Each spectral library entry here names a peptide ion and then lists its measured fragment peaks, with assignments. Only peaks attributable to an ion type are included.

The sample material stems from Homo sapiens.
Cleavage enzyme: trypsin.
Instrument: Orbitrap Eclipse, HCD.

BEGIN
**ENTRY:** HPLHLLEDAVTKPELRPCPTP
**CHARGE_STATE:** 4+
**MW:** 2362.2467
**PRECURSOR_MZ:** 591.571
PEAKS
m=230.149;h=3293 = int TK
m=235.118;h=3337 = b2+
m=243.135;h=2529 = b4++
m=251.149;h=1219 = int LH
m=299.678;h=2605 = b5++
m=330.192;h=2460 = b3-H2O+
m=348.206;h=1948 = b3+
m=356.222;h=2235 = b6++
m=420.742;h=1573 = b7++
m=478.256;h=4387 = b8++
m=485.263;h=5186 = b4+
m=505.263;h=1691 = y9++
m=513.774;h=3667 = b9++
m=563.309;h=2402 = b10++
m=587.323;h=964 = precursor-NH3++++
m=587.574;h=1353 = precursor-NH3++++ M+1
m=598.346;h=3342 = b5+
m=669.360;h=1433 = y12++
m=742.751;h=1104 = y20+++
m=743.080;h=1816 = y20+++ M+1
m=750.068;h=5439 = b20+++
m=750.403;h=9473 = b20+++ M+1
m=762.405;h=1790 = y14++
m=783.417;h=1771 = y7+
m=826.917;h=2800 = y15++
m=883.468;h=1865 = y16++
m=894.451;h=4294 = y8-H2O+
m=1008.528;h=1290 = y18++
m=1009.516;h=10000 = y9+
m=1026.526;h=1422 = b9+
m=1125.613;h=1184 = b10+
m=1238.664;h=1041 = y11+
END
Reliability: 0.99

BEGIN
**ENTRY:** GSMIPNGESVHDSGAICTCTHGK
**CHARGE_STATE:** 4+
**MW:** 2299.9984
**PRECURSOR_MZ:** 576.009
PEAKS
m=129.102;h=2230 = y1-H2O+
m=204.135;h=1245 = y2+
m=248.105;h=825 = a3+
m=258.091;h=7603 = b3-H2O+
m=276.101;h=3220 = b3+
m=341.192;h=1483 = y3+
m=389.191;h=1121 = b4+
m=398.168;h=959 = y12+++
m=545.250;h=1147 = y5+
m=638.283;h=10000 = y19+++
m=646.307;h=1416 = y6+
m=665.283;h=1153 = y13++
m=749.308;h=4568 = y7+
m=844.382;h=967 = y8-H2O+
m=851.373;h=2881 = y17++
m=862.391;h=1597 = y8+
m=908.396;h=2998 = y18++
m=933.442;h=814 = y9+
m=956.925;h=1293 = y19++
m=1077.476;h=1162 = y11+
END
Reliability: 0.99